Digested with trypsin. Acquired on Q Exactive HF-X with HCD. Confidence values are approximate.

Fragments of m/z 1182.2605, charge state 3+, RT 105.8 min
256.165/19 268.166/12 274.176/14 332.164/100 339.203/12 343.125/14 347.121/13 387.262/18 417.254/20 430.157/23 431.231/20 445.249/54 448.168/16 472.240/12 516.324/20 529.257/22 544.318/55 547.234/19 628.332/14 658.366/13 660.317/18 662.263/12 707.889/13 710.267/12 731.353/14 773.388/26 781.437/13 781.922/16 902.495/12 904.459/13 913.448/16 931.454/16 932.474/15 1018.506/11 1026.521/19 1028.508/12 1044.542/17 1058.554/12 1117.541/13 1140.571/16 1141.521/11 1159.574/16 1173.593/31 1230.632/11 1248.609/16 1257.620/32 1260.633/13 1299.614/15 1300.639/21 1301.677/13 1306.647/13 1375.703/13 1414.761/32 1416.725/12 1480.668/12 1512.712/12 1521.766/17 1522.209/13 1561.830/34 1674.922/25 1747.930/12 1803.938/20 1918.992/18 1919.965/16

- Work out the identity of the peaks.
  274.18 y3; 387.26 y4; 332.16 b3; 445.25 b4; 544.32 b5; 658.37 b6; 773.39 b7; 931.45 b9; 1044.54 b10; 1173.59 b11; 1301.68 b12; 1414.76 b13; 707.89 b13^2; 1561.83 b14; 1674.92 b15; 1803.94 b16; 902.50 b16^2; 1918.99 b17; 1306.65 b24^2; 256.17 y3-H2O; 1230.63 y13-H2O; 268.17 b3-CH4SO; 913.45 b9-H2O; 1026.52 b10-H2O; 1058.55 b20-H2O^2; 1140.57 b21-NH3^2; 417.25 a4; 516.32 a5; 347.12 int(SSGD); 431.23 int(AM(ox)IV)

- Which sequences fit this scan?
  LAM(ox)IVNDGTIEKLFLEDGTGYTDVSSGDTVLAAL (prob. 99%)